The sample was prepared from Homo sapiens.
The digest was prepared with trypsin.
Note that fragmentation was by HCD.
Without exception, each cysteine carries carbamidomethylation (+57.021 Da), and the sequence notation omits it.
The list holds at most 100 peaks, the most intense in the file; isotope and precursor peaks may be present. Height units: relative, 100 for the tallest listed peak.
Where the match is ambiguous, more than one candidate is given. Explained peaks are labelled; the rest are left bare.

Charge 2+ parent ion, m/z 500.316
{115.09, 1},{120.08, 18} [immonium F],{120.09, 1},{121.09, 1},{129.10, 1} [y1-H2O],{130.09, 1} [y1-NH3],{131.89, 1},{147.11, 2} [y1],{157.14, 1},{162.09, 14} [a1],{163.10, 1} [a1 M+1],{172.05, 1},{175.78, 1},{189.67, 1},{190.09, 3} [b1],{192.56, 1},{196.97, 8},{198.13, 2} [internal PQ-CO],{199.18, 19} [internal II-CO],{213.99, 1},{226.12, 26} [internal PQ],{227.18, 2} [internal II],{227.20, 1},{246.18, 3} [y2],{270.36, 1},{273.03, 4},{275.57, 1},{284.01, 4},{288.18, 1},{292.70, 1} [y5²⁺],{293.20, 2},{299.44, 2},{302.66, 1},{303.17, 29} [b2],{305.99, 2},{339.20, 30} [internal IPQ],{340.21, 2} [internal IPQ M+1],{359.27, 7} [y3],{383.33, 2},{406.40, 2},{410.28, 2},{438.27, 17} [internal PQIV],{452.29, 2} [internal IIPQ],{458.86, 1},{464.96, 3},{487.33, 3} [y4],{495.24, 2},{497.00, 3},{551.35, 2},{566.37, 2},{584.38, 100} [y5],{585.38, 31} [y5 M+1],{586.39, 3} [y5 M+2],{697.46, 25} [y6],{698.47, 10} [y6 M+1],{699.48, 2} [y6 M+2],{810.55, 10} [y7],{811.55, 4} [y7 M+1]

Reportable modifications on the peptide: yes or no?
Yes. Modification entry: acetylation on the N-terminus.

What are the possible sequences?
1. [+42.0106]-FIIPQIVK (0.99)

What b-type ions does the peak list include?
b1 and b2.